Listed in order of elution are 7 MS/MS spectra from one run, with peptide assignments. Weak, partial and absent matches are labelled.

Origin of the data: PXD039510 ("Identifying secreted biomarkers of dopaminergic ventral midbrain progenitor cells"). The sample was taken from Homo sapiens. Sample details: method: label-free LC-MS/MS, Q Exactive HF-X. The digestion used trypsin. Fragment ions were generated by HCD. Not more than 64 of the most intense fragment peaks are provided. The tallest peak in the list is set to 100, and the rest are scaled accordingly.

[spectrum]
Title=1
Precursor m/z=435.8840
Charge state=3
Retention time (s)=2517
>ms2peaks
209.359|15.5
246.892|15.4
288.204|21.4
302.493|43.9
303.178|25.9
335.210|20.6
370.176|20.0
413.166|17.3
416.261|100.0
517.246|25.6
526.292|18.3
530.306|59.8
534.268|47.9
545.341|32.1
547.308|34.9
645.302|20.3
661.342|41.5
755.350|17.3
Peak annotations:
288.204	y2
370.176	b4
416.261	y3
517.246	b5
530.306	y4
645.302	b6
661.342	y5
Top hit: KD[-18.0106]SGFQMNQLR
Probability: 0.60
Runners-up: KDS[-18.0106]GFQMNQLR (confidence 0.30); anything else (confidence 0.10)

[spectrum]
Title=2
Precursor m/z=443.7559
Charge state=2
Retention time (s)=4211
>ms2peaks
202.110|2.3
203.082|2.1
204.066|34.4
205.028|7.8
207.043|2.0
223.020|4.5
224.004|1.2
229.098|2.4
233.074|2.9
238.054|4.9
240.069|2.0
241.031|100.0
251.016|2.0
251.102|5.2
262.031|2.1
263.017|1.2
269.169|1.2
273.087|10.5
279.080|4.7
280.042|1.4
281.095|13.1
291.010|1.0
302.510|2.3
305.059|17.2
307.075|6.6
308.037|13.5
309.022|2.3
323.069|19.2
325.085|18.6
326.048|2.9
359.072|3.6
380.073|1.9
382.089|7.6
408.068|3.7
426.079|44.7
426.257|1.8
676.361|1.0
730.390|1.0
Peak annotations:
676.361	y5
Top hit: PLITWEK
Probability: 0.30
Runners-up: anything else (confidence 0.70)

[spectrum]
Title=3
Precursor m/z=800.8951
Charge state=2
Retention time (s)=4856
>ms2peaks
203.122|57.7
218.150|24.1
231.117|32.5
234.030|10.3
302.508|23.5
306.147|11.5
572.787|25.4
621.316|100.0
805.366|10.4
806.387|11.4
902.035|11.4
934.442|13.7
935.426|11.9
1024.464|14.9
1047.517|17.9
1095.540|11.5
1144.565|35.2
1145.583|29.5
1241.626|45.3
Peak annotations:
203.122	a2
218.150	y2
231.117	b2
572.787	y10^2
621.316	y11^2
934.442	y8
1047.517	y9
1144.565	y10
1241.626	y11
Top hit: VMEPPLEEESLEAK
Probability: 0.90
Theoretical neutral mass: 1599.7702 Da

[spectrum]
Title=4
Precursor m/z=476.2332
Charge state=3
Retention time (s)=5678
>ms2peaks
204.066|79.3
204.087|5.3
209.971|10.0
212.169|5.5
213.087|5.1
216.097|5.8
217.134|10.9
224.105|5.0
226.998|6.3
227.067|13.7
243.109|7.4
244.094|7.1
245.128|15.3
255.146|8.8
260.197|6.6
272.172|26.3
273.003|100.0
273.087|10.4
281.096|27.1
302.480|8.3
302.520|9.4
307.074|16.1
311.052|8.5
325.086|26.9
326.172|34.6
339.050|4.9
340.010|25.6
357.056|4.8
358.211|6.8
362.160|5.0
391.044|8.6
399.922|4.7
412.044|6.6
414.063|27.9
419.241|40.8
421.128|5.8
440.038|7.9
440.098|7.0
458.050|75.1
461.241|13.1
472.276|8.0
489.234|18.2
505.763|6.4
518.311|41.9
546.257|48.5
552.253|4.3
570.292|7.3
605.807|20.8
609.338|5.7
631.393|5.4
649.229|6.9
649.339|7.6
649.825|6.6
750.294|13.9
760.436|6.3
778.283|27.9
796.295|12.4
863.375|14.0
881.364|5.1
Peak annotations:
255.146	y2-NH3
272.172	y2
419.241	y3
505.763	y8^2
518.311	y4
570.292	y9^2
605.807	y10^2
631.393	y5
760.436	y6
778.283	b7-H2O
796.295	b7
Top hit: ESAEVEEIVFPR with a sodium ion in place of a proton (+21.982 Da) (unlocalised)
Probability: 0.90

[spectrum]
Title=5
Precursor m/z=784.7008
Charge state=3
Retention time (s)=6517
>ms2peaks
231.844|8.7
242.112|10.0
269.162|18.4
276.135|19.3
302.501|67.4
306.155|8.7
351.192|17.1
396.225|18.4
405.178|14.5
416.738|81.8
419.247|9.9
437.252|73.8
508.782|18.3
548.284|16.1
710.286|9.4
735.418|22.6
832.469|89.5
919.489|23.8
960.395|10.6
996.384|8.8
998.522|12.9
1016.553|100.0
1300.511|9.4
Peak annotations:
242.112	internal SPG
269.162	y2
276.135	b3
306.155	internal PAH
396.225	internal PGLQ
405.178	b4
416.738	y8^2
437.252	y4
508.782	y10^2
548.284	y5-NH3
735.418	y7
832.469	y8
1016.553	y10
Top hit: AGFEWNEDGAGTTPSPGLQPAHL
Probability: 0.90
Theoretical neutral mass: 2351.0818 Da

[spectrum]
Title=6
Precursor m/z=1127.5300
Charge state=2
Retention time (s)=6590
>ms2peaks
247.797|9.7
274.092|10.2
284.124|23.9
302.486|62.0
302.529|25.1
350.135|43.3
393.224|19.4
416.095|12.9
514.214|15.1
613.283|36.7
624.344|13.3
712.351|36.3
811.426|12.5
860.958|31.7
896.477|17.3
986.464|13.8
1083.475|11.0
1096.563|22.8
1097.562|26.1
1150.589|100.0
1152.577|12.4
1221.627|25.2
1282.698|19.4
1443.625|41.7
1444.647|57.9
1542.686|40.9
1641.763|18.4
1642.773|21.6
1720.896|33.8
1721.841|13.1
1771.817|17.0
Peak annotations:
284.124	internal PAD
393.224	y3
514.214	internal PADTE
613.283	b6
712.351	b7
811.426	b8
1150.589	y10
1221.627	y11
1641.763	y14
1642.773	y14 13C
Top hit: VPADTEVVC[+119.0041]APPTAYIDFAR
Probability: 0.40
Runners-up: anything else (confidence 0.60)

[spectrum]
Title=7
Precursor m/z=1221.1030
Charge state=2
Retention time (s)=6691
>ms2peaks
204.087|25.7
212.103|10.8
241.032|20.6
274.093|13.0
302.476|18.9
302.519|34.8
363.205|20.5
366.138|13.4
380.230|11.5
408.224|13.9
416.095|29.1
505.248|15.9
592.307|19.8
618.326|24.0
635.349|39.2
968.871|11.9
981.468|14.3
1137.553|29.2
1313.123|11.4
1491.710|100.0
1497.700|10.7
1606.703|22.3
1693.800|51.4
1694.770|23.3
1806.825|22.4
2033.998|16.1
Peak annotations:
212.103	b2
380.230	a4
408.224	b4
505.248	b5-NH3
618.326	b6-NH3
635.349	b6
981.468	y8
1137.553	y10
1491.710	y13
1606.703	y14
1806.825	y16
2033.998	y18
Top hit: [+26.0157]-QGPVNLLSDPEQGVEVTGQYER
Probability: 0.40
Runners-up: anything else (confidence 0.60)